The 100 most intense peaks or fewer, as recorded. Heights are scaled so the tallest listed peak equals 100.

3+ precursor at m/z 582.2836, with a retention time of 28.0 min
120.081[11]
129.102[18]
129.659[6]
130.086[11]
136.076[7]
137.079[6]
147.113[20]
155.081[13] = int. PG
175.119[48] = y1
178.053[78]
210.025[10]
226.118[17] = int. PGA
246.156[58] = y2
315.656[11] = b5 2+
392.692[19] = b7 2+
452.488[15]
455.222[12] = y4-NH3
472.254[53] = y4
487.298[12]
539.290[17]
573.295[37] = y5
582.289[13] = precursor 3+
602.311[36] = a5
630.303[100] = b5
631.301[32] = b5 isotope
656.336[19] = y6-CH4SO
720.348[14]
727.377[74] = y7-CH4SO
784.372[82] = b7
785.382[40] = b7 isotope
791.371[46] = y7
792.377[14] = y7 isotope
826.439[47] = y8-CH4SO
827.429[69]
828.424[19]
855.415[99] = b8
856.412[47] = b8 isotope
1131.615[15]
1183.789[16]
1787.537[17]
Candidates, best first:
#1 RLEAC[+57.0215]PGAVAM[+15.9949]TPEAR [very strong]
Elemental formula: C71H121N23O24S2 | Error: -6.1 ppm | Intensity explained: 72% | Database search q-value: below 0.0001 | Protein match: Cysteine-rich protein 2-binding protein (KAT14, Q9H8E8) | Protein positions: 474-489 | Organism: Homo sapiens | Order not shown by the fragments: R1-C5, P6-G7, A10-M11, P13-E14

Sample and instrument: The sample analysed here came from Homo sapiens. The sample: strain: Flp-In T-REx HEK293; material: cell lysate; genotype: stable expression of EGFP-CALCOCO1; treatment: bait: EGFP-CALCOCO1; extract: GFP immunoprecipitate. Digest: trypsin. Mass spectrometer Q Exactive, fragmentation HCD.